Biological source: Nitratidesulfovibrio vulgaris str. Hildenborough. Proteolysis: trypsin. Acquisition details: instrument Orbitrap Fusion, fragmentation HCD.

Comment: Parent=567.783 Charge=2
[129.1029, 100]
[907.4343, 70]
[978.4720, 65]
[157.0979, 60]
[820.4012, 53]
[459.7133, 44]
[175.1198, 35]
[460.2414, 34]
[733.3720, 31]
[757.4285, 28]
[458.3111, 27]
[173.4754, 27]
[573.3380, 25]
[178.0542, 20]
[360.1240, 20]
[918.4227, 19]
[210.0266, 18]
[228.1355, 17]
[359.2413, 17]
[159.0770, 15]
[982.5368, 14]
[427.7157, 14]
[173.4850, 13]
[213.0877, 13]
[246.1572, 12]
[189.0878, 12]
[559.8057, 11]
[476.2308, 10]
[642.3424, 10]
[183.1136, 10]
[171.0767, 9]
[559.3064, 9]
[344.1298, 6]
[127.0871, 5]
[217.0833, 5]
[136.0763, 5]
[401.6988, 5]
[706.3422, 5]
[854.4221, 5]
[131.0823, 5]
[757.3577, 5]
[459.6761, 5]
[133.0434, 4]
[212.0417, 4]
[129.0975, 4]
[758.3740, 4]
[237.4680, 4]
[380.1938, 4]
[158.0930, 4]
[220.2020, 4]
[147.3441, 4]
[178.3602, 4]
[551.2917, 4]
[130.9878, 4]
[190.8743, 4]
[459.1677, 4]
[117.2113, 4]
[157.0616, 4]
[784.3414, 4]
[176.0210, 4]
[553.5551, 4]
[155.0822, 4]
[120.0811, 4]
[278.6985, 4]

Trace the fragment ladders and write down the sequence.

Precursor m/z = 567.783, charge = 2+, neutral mass = 1133.551 Da.

y series, read from the C-terminus, beginning at water plus a proton (19.018):
y1 175.1198: +156.1020 = R
y2 246.1572: +71.0374 = A
y3 359.2413: +113.0841 = L/I
y4 458.3111: +99.0698 = V
y5 573.3380: +115.0269 = D
y6 733.3720: +160.0340 = C(+57.02)
y7 820.4012: +87.0292 = S
y8 907.4343: +87.0331 = S
y9 978.4720: +71.0377 = A
Gap between the last y ion and the whole peptide (MH+): 156.09 = possibly R, or G + V

b series (read from the N-terminus; start 1.007, a proton):
b 157.0979: +156.0906 = possibly R, or G + V
b 228.1355: +71.0376 = A

That gives [156.0906 Da]ASSC(+57.02)DVLAR; these steps do not settle the rest. Read L as L or I.

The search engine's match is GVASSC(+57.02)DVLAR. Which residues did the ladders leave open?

156.0906: GV, 156.090 by calculation
Calculated mass 1133.550 Da; observed 1133.551 Da.

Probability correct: 99%
Assigned peaks: 129.1029 (a2), 131.0823 (int. AS-CO), 133.0434 (immonium C(cam)), 157.0979 (b2), 158.0930 (y1-NH3), 159.0770 (int. AS), 175.1198 (y1), 228.1355 (b3), 246.1572 (y2), 359.2413 (y3), 401.6988 (y7-H2O(2+)), 458.3111 (y4), 573.3380 (y5), 733.3720 (y6), 820.4012 (y7), 907.4343 (y8), 978.4720 (y9)